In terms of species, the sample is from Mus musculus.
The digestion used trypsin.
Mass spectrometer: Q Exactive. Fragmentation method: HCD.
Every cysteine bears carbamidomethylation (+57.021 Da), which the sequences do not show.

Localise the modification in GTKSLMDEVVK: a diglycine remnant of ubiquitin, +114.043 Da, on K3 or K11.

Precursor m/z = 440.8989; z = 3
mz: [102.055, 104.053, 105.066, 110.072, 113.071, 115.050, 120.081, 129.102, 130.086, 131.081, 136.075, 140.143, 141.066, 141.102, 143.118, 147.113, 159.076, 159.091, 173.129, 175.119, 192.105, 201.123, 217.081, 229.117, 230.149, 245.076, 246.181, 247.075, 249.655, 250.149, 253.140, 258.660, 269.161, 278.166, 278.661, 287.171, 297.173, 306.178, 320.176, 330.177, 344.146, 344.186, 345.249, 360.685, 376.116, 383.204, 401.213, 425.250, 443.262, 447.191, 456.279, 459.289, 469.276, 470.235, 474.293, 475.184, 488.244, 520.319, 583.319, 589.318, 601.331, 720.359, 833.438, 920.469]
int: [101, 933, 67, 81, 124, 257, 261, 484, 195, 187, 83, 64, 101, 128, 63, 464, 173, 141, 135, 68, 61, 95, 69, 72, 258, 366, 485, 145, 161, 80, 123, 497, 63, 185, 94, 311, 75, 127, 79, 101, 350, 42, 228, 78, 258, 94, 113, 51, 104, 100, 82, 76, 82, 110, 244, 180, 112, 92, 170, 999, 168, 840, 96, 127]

GTK(+114.04)SLMDEVVK, modified at K3. The fragment evidence, y2 at 246.181, y5 at 589.318 and y6 at 720.359, agrees with K3 but not with K11.

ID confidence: very strong, 99%
Interpreted peaks: 102.055 (E immonium) | 104.053 (M immonium) | 129.102 (y1-H2O) | 130.086 (y1-NH3) | 131.081 (a2) | 141.066 (b2-H2O) | 147.113 (y1) | 159.076 (b2) | 173.129 (y3(2+)) | 192.105 (b3-H2O(2+)) | 201.123 (SL internal) | 217.081 (DE-CO internal) | 229.117 (EV internal) | 245.076 (DE internal) | 246.181 (y2) | 247.075 (MD internal) | 330.177 (K(+114.04)S internal) | 344.146 (DEV internal) | 345.249 (y3) | 360.685 (y6(2+)) | 376.116 (MDE internal) | 383.204 (b3-H2O) | 401.213 (b3) | 425.250 (K(+114.04)SL-H2O internal) | 443.262 (K(+114.04)SL internal) | 447.191 (SLMD internal) | 456.279 (y4-H2O) | 470.235 (b4-H2O) | 474.293 (y4) | 475.184 (MDEV internal) | 488.244 (b4) | 583.319 (b5-H2O) | 589.318 (y5) | 601.331 (b5) | 720.359 (y6) | 833.438 (y7) | 920.469 (y8)